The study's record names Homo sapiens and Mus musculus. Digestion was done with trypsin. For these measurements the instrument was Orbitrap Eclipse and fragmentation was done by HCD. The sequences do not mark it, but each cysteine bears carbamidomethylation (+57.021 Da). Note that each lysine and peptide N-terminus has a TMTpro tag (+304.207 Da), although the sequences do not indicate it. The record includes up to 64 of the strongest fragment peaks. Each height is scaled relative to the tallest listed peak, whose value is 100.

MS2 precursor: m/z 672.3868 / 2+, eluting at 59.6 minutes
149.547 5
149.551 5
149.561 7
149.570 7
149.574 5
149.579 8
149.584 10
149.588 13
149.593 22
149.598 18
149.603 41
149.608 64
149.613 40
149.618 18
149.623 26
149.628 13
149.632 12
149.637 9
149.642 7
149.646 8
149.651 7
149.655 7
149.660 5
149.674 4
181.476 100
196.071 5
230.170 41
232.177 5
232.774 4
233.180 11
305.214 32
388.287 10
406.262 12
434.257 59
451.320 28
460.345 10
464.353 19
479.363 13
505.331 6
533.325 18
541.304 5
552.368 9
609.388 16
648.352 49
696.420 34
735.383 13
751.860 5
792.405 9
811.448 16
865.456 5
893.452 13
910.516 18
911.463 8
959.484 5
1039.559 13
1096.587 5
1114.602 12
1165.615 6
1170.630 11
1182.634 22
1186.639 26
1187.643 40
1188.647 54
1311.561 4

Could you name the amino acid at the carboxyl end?
Lysine (K).

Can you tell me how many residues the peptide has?
The peptide is 7 residues long.

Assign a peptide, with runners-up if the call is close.
1) EVDSGTK, probability 99%

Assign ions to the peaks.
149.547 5 none
149.551 5 none
149.561 7 none
149.570 7 none
149.574 5 none
149.579 8 none
149.584 10 none
149.588 13 none
149.593 22 none
149.598 18 none
149.603 41 none
149.608 64 none
149.613 40 none
149.618 18 none
149.623 26 none
149.628 13 none
149.632 12 none
149.637 9 none
149.642 7 none
149.646 8 none
149.651 7 none
149.655 7 none
149.660 5 none
149.674 4 none
181.476 100 none
196.071 5 none
230.170 41 none
232.177 5 none
232.774 4 none
233.180 11 none
305.214 32 cleaved tag
388.287 10 none
406.262 12 a1
434.257 59 b1
451.320 28 y1
460.345 10 none
464.353 19 none
479.363 13 none
505.331 6 a2
533.325 18 b2
541.304 5 none
552.368 9 y2
609.388 16 y3
648.352 49 b3
696.420 34 y4
735.383 13 b4
751.860 5 none
792.405 9 b5
811.448 16 y5
865.456 5 a6
893.452 13 b6
910.516 18 y6
911.463 8 none
959.484 5 none
1039.559 13 none
1096.587 5 none
1114.602 12 none
1165.615 6 none
1170.630 11 none
1182.634 22 none
1186.639 26 none
1187.643 40 none
1188.647 54 none
1311.561 4 none

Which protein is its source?
LIM domain-containing protein 2 (Limd2, Q8BGB5, Mus musculus), residues 120 to 126.

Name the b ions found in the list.
b1, b2, b3, b4, b5 and b6.

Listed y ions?
y1, y2, y3, y4, y5 and y6.

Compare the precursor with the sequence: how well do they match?
Calculation gives m/z 672.3867, hence an error of +0.1 ppm.